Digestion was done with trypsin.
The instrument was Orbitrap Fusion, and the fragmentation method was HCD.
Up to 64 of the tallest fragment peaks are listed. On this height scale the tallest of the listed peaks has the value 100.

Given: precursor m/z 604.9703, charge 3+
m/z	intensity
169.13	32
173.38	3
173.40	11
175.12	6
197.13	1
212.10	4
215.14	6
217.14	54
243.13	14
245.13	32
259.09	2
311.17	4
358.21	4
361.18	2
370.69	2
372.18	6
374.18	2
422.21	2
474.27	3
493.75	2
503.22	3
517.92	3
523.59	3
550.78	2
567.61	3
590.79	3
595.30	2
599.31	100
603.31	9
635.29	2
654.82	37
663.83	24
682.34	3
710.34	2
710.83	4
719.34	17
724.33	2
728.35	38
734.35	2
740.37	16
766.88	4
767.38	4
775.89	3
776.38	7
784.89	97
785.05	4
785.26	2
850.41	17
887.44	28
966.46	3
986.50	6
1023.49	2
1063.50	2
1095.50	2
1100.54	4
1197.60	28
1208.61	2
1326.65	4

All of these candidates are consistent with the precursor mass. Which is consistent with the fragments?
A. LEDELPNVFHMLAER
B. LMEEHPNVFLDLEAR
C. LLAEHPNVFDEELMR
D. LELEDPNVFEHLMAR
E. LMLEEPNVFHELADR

E

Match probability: 0.99
Annotation: 175.12 y1 +R, 361.18 y3 +AD, 474.27 y4 +L, 603.31 y5 +E, 740.37 y6 +H, 370.69 y6^2, 887.44 y7 +F, 986.50 y8 +V, 493.75 y8^2, 1100.54 y9 +N, 550.78 y9^2, 1197.60 y10 +P, 599.31 y10^2, 1326.65 y11 +E, 663.83 y11^2, 728.35 y12^2 +E, 784.89 y13^2 +L, 523.59 y13^3, 850.41 y14^2 +M, 245.13 b2 +LM, 358.21 b3 +L, 590.79 y10-NH3^2, 654.82 y11-H2O^2, 719.34 y12-H2O^2, 775.89 y13-H2O^2, 776.38 y13-NH3^2, 217.14 a2, 212.10 int(PN), 215.14 int(LE-CO), 243.13 int(LE), 259.09 int(EE), 311.17 int(PNV), 372.18 int(LEE), 374.18 int(MLE), 503.22 int(MLEE), 595.30 int(PNVFH)